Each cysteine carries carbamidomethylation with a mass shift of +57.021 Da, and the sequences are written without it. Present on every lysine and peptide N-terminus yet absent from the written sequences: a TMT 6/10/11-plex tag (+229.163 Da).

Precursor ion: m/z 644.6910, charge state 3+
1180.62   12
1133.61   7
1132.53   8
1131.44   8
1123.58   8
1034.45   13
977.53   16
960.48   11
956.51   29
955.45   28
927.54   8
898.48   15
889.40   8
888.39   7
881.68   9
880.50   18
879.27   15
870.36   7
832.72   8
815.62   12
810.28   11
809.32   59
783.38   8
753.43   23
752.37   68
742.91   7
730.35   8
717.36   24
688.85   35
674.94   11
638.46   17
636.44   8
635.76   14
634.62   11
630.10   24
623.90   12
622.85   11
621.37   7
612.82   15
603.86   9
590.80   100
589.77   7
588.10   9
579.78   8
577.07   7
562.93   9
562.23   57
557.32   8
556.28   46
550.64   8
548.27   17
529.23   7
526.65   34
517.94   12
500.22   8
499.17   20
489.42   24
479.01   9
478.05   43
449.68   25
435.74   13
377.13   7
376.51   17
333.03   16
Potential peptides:
- RGETGPAGPAGPVGPVGAR, probability 99%
PTMs: only the fixed ones; Formula: C80[13C]4H139N26[15N]O25; Theoretical neutral mass: 1931.0540 Da; Error: -1.5 ppm; Intensity explained: 67%; Bond coverage: 9 of 18; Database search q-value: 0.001; Source protein: Collagen alpha-1(I) chain (COL1A1, P02452); Species: Homo sapiens; Specificity: one end was not made by the enzyme
Assigned peaks:
1180.62   12 b11
1133.61   7 ?
1132.53   8 ?
1131.44   8 ?
1123.58   8 b10
1034.45   13 y12
977.53   16 y11
960.48   11 y11-NH3
956.51   29 ?
955.45   28 b8
927.54   8 ?
898.48   15 b7
889.40   8 ?
888.39   7 ?
881.68   9 y10 isotope
880.50   18 y10
879.27   15 ?
870.36   7 ?
832.72   8 ?
815.62   12 b16²⁺
810.28   11 y9 isotope
809.32   59 y9
783.38   8 ?
753.43   23 y8 isotope
752.37   68 y8
742.91   7 ?
730.35   8 b5
717.36   24 b14²⁺
688.85   35 b13²⁺
674.94   11 ?
638.46   17 ?
636.44   8 ?
635.76   14 ?
634.62   11 ?
630.10   24 ?
623.90   12 ?
622.85   11 ?
621.37   7 y15-H2O²⁺
612.82   15 ?
603.86   9 ?
590.80   100 b11²⁺
589.77   7 ?
588.10   9 ?
579.78   8 ?
577.07   7 ?
562.93   9 ?
562.23   57 b10²⁺
557.32   8 y6 isotope
556.28   46 y6
550.64   8 ?
548.27   17 ?
529.23   7 ?
526.65   34 b9²⁺
517.94   12 y12²⁺ or b9-H2O²⁺
500.22   8 y5 isotope
499.17   20 y5
489.42   24 y11²⁺
479.01   9 ?
478.05   43 b8²⁺
449.68   25 b7²⁺
435.74   13 ?
377.13   7 y8²⁺
376.51   17 ?
333.03   16 ?

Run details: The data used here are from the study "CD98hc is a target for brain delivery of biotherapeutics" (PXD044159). organism=Homo sapiens. Proteolysis was carried out with trypsin. The instrument in this experiment was Orbitrap Fusion; ions were fragmented by CID. The fragment scans are low resolution (about ±0.5 m/z).